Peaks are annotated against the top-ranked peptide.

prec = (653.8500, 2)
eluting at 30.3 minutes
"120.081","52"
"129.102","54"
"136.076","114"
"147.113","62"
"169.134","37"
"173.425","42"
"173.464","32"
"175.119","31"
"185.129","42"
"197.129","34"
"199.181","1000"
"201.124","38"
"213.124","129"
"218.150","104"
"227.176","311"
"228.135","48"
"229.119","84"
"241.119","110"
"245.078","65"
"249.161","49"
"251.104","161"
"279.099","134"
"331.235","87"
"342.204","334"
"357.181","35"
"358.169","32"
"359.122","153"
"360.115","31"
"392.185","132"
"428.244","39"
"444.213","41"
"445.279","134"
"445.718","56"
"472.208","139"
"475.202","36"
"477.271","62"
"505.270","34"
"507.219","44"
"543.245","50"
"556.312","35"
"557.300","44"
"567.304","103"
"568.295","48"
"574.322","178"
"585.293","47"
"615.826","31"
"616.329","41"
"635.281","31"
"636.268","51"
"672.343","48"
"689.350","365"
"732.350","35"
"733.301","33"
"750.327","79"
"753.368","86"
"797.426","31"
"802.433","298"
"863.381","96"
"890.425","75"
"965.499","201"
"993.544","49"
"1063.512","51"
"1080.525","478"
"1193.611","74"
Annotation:
147.113  y1 +K
218.150  y2 +A
331.235  y3 +L
445.279  y4 +N
574.322  y5 +E
689.350  y6 +D
802.433  y7 +I
965.499  y8 +Y
1080.525  y9 +D
1193.611  y10 +L
227.176  b2 +LL
342.204  b3 +D
505.270  b4 +Y
129.102  y1-H2O
201.124  y2-NH3
556.312  y5-H2O
557.300  y5-NH3
199.181  a2
477.271  a4
185.129  int LA
228.135  int NL
229.119  int LD
245.078  int DE
251.104  int DY-CO
279.099  int DY
357.181  int ENL
359.122  int DEN
392.185  int LDY
472.208  int IDEN
136.076  immonium Y
Peptide: LLDYIDENLAK [confident, 99%]
Formula: C59H95N13O20 | Theoretical neutral mass: 1305.6816 Da | Bond coverage: 10 of 10 | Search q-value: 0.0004 | Source protein: MORN repeat protein (HMPREF0397_2085, D5RFV0) | Residues: 59-69 | Precursor neutral mass: 1305.685 Da

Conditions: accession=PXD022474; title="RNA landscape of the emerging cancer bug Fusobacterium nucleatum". The sample was sourced from Fusobacterium nucleatum subsp. nucleatum ATCC 23726. Conditions of this sample: strain: ATCC 23726. The peptides come from proteins digested with trypsin. Instrument and fragmentation method: Orbitrap Fusion, HCD.